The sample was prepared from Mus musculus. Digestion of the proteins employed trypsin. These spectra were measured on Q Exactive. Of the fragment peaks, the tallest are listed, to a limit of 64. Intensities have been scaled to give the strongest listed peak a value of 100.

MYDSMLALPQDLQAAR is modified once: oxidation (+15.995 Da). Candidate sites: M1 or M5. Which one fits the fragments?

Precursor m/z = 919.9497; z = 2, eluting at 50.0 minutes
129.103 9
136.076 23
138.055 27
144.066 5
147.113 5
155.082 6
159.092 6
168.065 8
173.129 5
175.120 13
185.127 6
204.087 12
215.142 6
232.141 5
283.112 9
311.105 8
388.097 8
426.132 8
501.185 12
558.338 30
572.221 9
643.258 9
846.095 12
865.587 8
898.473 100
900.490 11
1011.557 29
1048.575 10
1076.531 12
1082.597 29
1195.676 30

The site is M1: M(+15.99)YDSMLALPQDLQAAR. With the modification on M1 there is a fit to b2 at 311.105 and b3 at 426.132; with it on M5 there is not.

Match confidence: 0.98
Annotation:
136.076	immonium Y
175.120	y1
185.127	int. LA
283.112	a2
311.105	b2
426.132	b3
558.338	y5
898.473	y8
1011.557	y9
1082.597	y10
1195.676	y11